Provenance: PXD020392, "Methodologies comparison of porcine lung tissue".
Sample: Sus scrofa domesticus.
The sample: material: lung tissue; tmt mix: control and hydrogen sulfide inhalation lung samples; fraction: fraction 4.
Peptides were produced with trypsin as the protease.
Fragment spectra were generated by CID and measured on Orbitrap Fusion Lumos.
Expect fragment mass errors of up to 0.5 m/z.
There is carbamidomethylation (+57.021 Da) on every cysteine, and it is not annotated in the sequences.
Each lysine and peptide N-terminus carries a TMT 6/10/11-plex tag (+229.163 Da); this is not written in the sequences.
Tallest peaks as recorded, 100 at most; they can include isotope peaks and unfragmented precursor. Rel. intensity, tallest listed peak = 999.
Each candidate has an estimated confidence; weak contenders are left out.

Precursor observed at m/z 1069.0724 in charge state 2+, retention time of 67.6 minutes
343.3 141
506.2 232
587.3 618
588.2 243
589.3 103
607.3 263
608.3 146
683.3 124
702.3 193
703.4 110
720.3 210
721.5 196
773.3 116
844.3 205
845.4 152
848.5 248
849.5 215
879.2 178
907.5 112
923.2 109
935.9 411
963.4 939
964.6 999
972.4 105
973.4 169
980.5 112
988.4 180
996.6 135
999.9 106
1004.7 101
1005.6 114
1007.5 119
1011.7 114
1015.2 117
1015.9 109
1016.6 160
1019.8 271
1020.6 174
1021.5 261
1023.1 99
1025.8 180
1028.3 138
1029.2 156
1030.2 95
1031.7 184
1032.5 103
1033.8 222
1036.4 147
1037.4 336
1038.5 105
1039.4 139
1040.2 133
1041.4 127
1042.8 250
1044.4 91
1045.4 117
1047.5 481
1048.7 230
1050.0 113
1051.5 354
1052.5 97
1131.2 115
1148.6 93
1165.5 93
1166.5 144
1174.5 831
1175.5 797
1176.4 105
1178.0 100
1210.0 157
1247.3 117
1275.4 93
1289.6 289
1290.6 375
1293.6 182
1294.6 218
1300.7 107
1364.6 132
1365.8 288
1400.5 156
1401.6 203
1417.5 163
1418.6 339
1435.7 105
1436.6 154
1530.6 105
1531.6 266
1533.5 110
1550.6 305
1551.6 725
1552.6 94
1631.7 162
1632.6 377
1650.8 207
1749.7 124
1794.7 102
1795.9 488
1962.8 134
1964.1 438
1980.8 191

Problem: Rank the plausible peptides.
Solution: LYTLQDTTQAADVVVDR, very high, 99%

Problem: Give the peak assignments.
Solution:
b1: 343.3
b2: 506.2
y5: 587.3
y5 iso1: 588.2
b3: 607.3
y6 or b4-H2O: 702.3
b4: 720.3
y7: 773.3
y8: 844.3
b5: 848.5
b6: 963.4
y9: 972.4
a7: 1036.4
b7-NH3: 1047.5
b7-NH3 iso1: 1048.7
b8-NH3: 1148.6
b8: 1165.5
y11: 1174.5
y12: 1289.6
b9: 1293.6
b10: 1364.6
y13-NH3: 1400.5
y13: 1417.5
b11: 1435.7
y14: 1530.6
b12: 1550.6
y15: 1631.7
b16: 1962.8

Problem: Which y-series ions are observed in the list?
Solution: y5, y7, y8, y9, y11, y12, y13, y14 and y15.